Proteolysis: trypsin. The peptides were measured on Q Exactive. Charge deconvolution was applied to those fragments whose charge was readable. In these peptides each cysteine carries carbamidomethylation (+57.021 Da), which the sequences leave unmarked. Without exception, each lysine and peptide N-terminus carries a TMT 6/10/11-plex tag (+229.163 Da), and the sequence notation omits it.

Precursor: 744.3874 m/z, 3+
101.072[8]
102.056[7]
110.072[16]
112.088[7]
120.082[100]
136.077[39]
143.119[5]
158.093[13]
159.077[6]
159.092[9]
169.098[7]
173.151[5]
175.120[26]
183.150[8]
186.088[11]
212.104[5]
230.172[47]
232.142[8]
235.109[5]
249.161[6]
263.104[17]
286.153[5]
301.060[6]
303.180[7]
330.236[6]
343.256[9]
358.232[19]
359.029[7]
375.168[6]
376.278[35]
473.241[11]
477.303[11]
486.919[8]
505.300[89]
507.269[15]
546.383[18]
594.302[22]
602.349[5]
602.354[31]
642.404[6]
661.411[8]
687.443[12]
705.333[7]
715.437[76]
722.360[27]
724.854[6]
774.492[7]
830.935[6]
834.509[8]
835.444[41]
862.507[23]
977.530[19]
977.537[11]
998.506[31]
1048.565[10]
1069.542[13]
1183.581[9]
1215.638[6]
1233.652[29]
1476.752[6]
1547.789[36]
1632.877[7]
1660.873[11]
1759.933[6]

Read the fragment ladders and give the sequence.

Precursor at m/z 744.3874 and 3+, hence neutral mass 2230.140 Da.

The y-ion series, read from the C-terminus, with a start of 19.018 (water plus a proton):
y1 175.120: +156.102 = R
y2 232.142: +57.022 = G
y3 303.180: +71.038 = A
y5 507.269: +204.089 = a gap that may be F + G (this step gives no order)
y6 594.302: +87.033 = S
y7 722.360: +128.058 = Q
y8 835.444: +113.084 = L/I
y9 998.506: +163.062 = Y
y10 1069.542: +71.036 = A
y11 1183.581: +114.039 = N
From the last y ion to the whole peptide (MH+): 1047.57 = a gap, left open

b series | from N-terminus | start H+ (1.007):
b? 358.232: +357.225 = a gap that may be Q, or A + G, after taking off the terminal +229.16 (this step gives no order)
b? 505.300: +147.068 = F
b? 602.349: +97.049 = P
b? 715.437: +113.088 = L/I
b? 862.507: +147.070 = F
b? 977.530: +115.023 = D
b? 1048.565: +71.035 = A
b? 1233.652: +185.087 = a gap that may be A + N, or G + Q (this step gives no order)

Result: <gap 357.225>FPLFDANAYLQS<gap 204.089>AGR, incomplete where a mass is shown. Any L could be I.

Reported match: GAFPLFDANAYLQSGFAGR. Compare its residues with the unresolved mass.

357.225: [TMT6plex]-GA, 357.222 by calculation
204.089: GF, 204.090 by calculation
Calculated mass 2230.137 Da; observed 2230.140 Da.

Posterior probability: 99%
Fragment annotation:
- 175.120: y1
- 232.142: y2
- 303.180: y3
- 507.269: y5
- 594.302: y6
- 722.360: y7
- 835.444: y8
- 998.506: y9
- 1069.542: y10
- 1183.581: y11
- 358.232: b2
- 505.300: b3
- 602.349: b4
- 715.437: b5
- 862.507: b6
- 977.530: b7
- 1048.565: b8
- 1233.652: b10
- 158.093: y1-NH3
- 286.153: y3-NH3
- 705.333: y7-NH3
- 1215.638: b10-H2O
- 330.236: a2
- 477.303: a3
- 687.443: a5
- 834.509: a6
- 186.088: AN internal
- 235.109: AY internal
- 263.104: FD internal
- 473.241: PLFD internal
- 101.072: immonium Q
- 112.088: immonium R-NH3
- 120.082: immonium F
- 136.077: immonium Y
- 230.172: whole tag